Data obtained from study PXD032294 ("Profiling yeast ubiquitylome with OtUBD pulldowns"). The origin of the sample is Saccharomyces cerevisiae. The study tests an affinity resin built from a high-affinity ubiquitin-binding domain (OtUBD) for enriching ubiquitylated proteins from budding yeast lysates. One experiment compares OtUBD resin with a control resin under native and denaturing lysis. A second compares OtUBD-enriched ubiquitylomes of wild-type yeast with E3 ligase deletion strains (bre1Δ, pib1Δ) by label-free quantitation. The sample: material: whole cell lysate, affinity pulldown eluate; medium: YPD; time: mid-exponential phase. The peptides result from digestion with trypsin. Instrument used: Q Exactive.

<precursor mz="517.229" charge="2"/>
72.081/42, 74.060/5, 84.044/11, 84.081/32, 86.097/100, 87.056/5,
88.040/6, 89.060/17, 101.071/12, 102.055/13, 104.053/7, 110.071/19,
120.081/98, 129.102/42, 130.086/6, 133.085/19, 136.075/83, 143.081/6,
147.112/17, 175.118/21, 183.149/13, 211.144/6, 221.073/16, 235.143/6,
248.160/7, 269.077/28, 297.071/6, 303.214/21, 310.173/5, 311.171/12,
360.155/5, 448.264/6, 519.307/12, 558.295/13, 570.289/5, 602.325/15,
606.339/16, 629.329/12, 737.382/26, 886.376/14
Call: FC(mmts)MSASLTK
Est. probability: 0.99
Other candidates: none found
PTMs: methylthio (MMTS) blocking on C2
Share of listed intensity explained: 52%
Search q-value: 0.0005
Taxon: Saccharomyces cerevisiae
Peak assignments: y1+ = 147.11 | y2+ = 248.16 | y5+ = 519.31 | y6+ = 606.34 | y7+ = 737.38 | y8+ = 886.38 | b2+ = 297.07 | y1-H2O+ = 129.10 | y1-NH3+ = 130.09 | a2+ = 269.08 | immonium T = 74.06 | immonium K-NH3 = 84.08 | immonium L/I = 86.10 | immonium M = 104.05 | immonium F = 120.08